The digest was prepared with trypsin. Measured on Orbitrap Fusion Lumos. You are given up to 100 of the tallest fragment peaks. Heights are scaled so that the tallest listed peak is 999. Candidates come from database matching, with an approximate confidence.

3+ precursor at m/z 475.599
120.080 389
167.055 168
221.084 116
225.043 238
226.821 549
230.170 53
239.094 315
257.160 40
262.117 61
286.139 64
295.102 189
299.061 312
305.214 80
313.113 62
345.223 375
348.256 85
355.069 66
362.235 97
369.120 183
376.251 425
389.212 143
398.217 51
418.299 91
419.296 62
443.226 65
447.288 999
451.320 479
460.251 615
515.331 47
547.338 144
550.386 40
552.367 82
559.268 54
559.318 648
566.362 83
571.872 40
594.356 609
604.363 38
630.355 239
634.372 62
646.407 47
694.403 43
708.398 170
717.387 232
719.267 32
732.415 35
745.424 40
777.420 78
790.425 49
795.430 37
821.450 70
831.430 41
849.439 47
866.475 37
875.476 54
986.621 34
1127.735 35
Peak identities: {"345.223": "y3", "460.251": "y4", "559.318": "y5", "630.355": "y6", "717.387": "y7", "831.430": "y8", "376.251": "b1", "447.288": "b2", "594.356": "b3", "708.398": "b4", "795.430": "b5", "866.475": "b6", "257.160": "y2-NH3", "443.226": "y4-NH3", "777.420": "b5-H2O", "849.439": "b6-NH3", "348.256": "a1", "419.296": "a2", "566.362": "a3", "262.117": "internal-FN", "286.139": "internal-AVD", "120.080": "Imm-F", "305.214": "cleaved tag"}
Leading candidate: (+304.21)-AAFNSAVDAVR - 99%
Modified residues: a TMTpro tag on the N-terminus
Monoisotopic mass: 1423.7744 Da
Bond coverage: 8 of 10
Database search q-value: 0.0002
Stretches of unproven order: A9-R11